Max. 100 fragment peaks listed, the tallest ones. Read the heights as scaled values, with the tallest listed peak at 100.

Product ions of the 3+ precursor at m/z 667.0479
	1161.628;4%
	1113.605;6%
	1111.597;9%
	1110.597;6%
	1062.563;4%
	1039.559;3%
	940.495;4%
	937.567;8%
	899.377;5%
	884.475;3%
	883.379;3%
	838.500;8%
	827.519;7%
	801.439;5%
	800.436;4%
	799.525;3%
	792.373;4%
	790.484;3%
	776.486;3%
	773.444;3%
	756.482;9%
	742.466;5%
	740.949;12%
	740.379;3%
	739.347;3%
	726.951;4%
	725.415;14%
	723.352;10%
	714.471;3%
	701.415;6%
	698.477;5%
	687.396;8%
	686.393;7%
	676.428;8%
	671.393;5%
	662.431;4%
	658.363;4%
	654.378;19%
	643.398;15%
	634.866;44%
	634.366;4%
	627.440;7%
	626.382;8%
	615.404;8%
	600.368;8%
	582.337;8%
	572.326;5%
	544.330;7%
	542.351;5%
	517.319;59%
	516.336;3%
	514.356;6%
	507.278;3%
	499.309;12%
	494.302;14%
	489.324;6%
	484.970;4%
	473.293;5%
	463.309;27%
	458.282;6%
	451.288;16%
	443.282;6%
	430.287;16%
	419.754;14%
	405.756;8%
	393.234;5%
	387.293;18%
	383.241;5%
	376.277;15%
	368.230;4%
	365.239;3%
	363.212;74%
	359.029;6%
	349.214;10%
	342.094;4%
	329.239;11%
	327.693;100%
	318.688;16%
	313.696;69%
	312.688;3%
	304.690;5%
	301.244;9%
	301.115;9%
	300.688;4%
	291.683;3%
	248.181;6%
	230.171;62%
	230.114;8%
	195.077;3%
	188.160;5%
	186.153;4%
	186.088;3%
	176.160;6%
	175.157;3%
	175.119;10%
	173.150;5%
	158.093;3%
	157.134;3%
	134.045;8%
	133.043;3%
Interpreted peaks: y1 +D 134.045, y7 1062.563, y8 +V 1161.628, b1 +(+229.16)-V 329.239, b2 +T 430.287, b3 +S 517.319, b4 +H 654.378, b4^2 327.693, b5 +A 725.415, b5^2 363.212, b6 +I 838.500, b6^2 419.754, b7 +V 937.567, b9^2 +K(+229.16)E(+57.02) 740.949, b10^2 +V 790.484, y3-H2O 301.115, b3-H2O 499.309, b4-H2O^2 318.688, a1 301.244, a3 489.324, a4 626.382, internal-VK(+229.16)E(+57.02) 643.398, internal-VK(+229.16)E(+57.02)V 742.466, internal-IVK(+229.16)E(+57.02) 756.482, tag ion 230.171
Best hit: (+229.16)-VTSHAIVK(+229.16)E(+57.02)VTQGD
Confidence: 0.90
Intensity explained: 48%
Backbone bonds with an ion: 10 of 13
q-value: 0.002
Protein's organism: Mus musculus
Observed mass: 1998.122 Da

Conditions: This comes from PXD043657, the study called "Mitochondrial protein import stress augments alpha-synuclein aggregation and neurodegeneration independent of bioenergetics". Sampled organism(s): Mus musculus. Conditions of this sample: material: spinal cord, Triton X-100 insoluble fraction; extract: 0.5% Triton X-100 insoluble fraction. The digestion used trypsin. These spectra were measured on Orbitrap Fusion Lumos.